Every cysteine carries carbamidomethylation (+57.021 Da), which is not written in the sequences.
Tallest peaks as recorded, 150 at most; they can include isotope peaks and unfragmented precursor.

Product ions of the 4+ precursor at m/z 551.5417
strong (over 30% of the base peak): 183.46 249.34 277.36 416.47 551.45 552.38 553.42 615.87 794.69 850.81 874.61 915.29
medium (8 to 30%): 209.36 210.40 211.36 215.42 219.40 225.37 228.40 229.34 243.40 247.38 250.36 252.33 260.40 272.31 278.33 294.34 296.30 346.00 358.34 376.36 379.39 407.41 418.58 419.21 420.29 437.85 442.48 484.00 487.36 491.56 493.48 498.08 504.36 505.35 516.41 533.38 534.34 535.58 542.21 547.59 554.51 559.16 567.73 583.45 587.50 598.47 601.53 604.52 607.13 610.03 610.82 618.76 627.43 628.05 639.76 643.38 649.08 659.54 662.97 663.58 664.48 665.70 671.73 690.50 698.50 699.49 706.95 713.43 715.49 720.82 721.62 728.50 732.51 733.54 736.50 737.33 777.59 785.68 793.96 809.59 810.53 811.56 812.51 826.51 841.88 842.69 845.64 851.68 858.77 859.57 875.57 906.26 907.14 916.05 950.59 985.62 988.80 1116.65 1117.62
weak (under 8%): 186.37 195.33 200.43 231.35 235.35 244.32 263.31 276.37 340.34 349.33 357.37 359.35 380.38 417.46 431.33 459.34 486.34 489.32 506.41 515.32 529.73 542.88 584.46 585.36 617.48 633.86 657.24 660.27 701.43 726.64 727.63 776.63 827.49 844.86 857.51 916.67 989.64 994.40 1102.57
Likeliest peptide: KVFEIDFAHNQPSHHGVIK
Probability correct: 99%
Modifications: none | Calculated mass: 2202.1334 Da | Backbone bonds with an ion: 16 of 18 | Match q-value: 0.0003 | Protein's organism: Trypanosoma brucei | Order not fixed by the main ion series: K1-V2, I18-K19
Fragment matches: y2 +IK 260.40; y4 +GV 416.47; y5 2+ +H 277.36; y6 +H 690.50; y7 +S 777.59; y8 +P 874.61; y10 +NQ 1116.65; y10 2+ 559.16; y11 2+ +H 627.43; y12 2+ +A 662.97; y13 2+ +F 736.50; y14 2+ +D 793.96; y15 2+ +I 850.81; y16 2+ +E 915.29; y17 2+ +F 988.80; b2 +KV 228.40; b4 +FE 504.36; b5 +I 617.48; b6 +D 732.51; b8 +FA 950.59; b10 2+ +HN 601.53; b11 2+ +Q 665.70; b16 3+ 615.87; y4 isotope 417.46; b6 isotope 733.54; y8 isotope 875.57; y10 isotope 1117.62

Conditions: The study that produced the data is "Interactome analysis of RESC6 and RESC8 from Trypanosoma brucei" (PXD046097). Sample species: Trypanosoma brucei. Conditions of this sample: strain: procyclic form 29-13; material: mitochondrial extract; extract: streptavidin pulldown of biotinylated proteins; genotype: RESC6-TurboID, RESC14 RNAi. Peptides were generated by digestion with trypsin. How were the spectra acquired? On Orbitrap Fusion Lumos, using HCD. MS2 resolution: low (0.5 m/z tolerance).